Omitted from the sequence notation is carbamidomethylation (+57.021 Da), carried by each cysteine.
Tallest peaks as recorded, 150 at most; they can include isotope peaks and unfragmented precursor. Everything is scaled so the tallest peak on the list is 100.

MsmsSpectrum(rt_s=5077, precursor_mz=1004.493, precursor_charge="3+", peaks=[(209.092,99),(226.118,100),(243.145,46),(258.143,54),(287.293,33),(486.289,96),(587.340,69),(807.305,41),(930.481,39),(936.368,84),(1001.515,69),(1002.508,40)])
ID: NKPEEQAQEVADKAEETIADLDTPIEK (about even)
Measured neutral mass: 3010.457 Da
Assignments:
226.118,b2-NH3+
486.289,y4+
587.340,y5+
1001.515,y9+
258.143,y2-H2O+
243.145,b2+
930.481,y8+

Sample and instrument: Sample organism: Streptococcus pneumoniae TIGR4. Digest: trypsin. The data come from Q Exactive HF.